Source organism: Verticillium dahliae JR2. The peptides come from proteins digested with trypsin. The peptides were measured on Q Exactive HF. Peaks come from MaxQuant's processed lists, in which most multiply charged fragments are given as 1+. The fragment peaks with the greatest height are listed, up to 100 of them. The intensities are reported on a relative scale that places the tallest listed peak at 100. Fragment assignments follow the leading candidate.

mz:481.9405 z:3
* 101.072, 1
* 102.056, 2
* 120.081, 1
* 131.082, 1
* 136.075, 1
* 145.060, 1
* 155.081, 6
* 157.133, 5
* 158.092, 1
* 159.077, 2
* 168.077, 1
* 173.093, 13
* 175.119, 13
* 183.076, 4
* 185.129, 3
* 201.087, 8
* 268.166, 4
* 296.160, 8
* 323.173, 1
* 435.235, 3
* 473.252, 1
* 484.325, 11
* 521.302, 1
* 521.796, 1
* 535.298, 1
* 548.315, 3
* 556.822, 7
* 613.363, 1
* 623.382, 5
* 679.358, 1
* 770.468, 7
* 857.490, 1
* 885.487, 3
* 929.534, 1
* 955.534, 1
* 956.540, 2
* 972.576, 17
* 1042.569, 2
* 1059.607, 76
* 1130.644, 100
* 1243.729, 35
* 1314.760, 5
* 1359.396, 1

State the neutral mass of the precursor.
1442.800 Da, which is the difference m/z − 1.00728 multiplied by 3.

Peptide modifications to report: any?
No, there is none to report.

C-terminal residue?
Arginine (R).

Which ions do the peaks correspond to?
175.12 y1 +R | 484.33 y4 +PLV | 972.58 y8 | 1059.61 y9 +S | 1130.64 y10 +A | 1243.73 y11 +L | 1314.76 y12 +A | 201.09 b2 +EA | 158.09 y1-NH3 | 770.47 y6-NH3 | 521.30 y9-H2O++ | 521.80 y9-NH3++ | 556.82 y10-H2O++ | 613.36 y11-H2O++ | 183.08 b2-H2O | 296.16 b3-H2O | 102.06 a1 | 173.09 a2 | 131.08 internal AS-CO | 145.06 internal SG | 157.13 internal AL-CO | 159.08 internal AS | 185.13 internal AL | 101.07 imm. Q | 120.08 imm. F

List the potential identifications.
EALASGQFRPLVR
Match confidence: 0.99

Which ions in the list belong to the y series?
y1, y4, y8, y9, y10, y11 and y12.

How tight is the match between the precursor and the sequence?
+0.2 ppm, based on a calculated m/z of 481.9404.

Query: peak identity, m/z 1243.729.
That's y11 at m/z 1243.729, in other words the last 11 residues (LASGQFRPLVR), charge 1+.